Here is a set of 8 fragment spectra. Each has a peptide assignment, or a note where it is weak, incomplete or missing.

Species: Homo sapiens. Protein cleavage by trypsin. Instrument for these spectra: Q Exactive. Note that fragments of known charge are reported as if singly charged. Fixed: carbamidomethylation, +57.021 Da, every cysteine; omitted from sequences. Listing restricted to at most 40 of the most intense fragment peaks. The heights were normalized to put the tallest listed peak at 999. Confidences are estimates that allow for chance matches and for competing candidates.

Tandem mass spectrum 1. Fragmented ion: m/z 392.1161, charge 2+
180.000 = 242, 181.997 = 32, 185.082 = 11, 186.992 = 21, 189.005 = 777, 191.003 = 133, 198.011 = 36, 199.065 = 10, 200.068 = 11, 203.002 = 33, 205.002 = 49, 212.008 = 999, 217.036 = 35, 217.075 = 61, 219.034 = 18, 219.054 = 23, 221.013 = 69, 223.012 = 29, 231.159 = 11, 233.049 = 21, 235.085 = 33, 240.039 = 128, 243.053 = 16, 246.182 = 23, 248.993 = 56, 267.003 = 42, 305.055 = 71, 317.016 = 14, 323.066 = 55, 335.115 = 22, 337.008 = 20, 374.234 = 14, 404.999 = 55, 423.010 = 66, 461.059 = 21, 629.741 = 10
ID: not identified

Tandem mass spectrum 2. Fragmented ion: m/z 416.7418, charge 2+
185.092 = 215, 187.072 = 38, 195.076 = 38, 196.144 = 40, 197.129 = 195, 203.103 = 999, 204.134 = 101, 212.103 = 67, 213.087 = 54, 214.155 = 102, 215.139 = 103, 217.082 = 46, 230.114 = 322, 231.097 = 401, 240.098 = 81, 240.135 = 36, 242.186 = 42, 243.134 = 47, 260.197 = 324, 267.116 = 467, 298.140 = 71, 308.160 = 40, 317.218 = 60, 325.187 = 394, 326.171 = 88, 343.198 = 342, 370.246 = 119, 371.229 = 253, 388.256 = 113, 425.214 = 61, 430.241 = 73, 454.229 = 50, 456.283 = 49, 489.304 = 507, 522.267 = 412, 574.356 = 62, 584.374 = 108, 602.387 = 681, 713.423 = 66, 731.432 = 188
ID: TELTQIK
Confidence: probable
Not ruled out: nothing close
Formula: C36H65N9O13 | Calculated monoisotopic mass: 831.4702 Da | Error: -1.4 ppm | From protein: RNA-binding protein Raly (RALY, Q9UKM9) | Protein positions: 192-198
Assignments: 197.129 (internal-LT-H2O) | 203.103 (a2) | 212.103 (internal-TQ-H2O) | 213.087 (b2-H2O) | 215.139 (internal-LT) | 230.114 (internal-TQ) | 231.097 (b2) | 242.186 (y2-H2O) | 243.134 (internal-EL) | 260.197 (y2) | 325.187 (internal-LTQ-H2O) | 326.171 (b3-H2O) | 343.198 (internal-LTQ) | 370.246 (y3-H2O) | 371.229 (y3-NH3) | 388.256 (y3) | 456.283 (internal-LTQI) | 489.304 (y4) | 584.374 (y5-H2O) | 602.387 (y5) | 713.423 (y6-H2O) | 731.432 (y6)

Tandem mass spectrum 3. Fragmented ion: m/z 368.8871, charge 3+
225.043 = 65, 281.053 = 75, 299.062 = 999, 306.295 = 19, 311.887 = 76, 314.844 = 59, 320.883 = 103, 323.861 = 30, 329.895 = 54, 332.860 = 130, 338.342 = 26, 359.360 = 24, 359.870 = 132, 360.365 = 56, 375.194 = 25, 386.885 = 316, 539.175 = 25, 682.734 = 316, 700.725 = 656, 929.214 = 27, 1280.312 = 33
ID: unknown

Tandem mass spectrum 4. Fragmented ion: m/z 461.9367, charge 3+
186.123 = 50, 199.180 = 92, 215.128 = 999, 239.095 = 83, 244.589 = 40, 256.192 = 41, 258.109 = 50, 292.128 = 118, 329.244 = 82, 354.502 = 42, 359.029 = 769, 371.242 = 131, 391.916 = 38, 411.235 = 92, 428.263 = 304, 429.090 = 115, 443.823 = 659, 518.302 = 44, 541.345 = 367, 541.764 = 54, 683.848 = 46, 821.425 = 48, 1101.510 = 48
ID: none found

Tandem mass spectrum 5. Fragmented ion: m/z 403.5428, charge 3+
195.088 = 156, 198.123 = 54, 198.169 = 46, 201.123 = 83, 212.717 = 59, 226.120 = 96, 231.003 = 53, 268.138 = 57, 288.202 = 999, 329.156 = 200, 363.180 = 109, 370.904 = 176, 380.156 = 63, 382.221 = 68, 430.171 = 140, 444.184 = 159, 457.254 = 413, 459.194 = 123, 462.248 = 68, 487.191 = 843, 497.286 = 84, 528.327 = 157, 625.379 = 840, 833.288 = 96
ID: no confident match

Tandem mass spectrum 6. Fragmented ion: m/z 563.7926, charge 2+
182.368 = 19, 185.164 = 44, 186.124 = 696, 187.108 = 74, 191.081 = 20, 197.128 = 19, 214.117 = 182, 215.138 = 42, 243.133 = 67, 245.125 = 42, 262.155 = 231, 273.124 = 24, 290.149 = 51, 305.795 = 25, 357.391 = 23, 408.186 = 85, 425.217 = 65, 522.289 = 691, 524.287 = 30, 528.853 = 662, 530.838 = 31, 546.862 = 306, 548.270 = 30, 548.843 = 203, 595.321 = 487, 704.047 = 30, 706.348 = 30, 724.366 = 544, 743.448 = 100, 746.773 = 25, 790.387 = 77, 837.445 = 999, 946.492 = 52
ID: no confident match

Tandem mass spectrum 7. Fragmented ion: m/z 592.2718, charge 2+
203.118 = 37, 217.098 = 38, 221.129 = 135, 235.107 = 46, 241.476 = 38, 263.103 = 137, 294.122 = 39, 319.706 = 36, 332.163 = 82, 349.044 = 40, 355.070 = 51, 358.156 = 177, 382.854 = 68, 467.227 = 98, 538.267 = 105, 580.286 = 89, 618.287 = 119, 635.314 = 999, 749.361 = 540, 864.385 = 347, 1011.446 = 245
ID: unidentified

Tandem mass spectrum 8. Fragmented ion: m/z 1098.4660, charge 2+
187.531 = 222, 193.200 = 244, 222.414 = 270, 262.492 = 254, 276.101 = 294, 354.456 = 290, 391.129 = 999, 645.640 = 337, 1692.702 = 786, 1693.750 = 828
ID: M[+15.9949]QDIPEETESRDGEAVASES
Confidence: uncertain
Not ruled out: nothing close
Assignments: 276.101 (b2) | 391.129 (b3) | 1692.702 (y16)